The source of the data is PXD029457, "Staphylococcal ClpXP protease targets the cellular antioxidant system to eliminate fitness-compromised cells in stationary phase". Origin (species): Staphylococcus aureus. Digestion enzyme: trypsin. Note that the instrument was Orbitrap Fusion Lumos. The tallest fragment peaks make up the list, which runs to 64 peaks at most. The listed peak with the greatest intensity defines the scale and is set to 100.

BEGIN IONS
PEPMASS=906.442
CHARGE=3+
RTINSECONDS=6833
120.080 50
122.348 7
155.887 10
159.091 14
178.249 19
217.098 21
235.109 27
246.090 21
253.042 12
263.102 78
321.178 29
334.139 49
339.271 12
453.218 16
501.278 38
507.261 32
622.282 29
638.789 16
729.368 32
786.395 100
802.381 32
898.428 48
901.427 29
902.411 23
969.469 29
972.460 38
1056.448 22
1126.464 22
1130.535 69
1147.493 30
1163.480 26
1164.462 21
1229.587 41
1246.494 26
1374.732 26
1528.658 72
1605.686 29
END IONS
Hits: {"NMITGAAQM(ox)DGGILVVSAADGPMPQTR": 0.85, "NM(ox)ITGAAQMDGGILVVSAADGPMPQTR": 0.05}
Share of listed intensity explained: 33%; Taxon: Staphylococcus aureus; Observed mass: 2716.304 Da; Stretches of unproven order: N1-M2, I3-G12, I13-V15, S17-A18, P22-M23, P24-R27
Peak identities for the first candidate:
246.090 b2
501.278 y4
729.368 y6
786.395 y7
901.427 y8
972.460 y9
1130.535 y11
1163.480 b12
1229.587 y12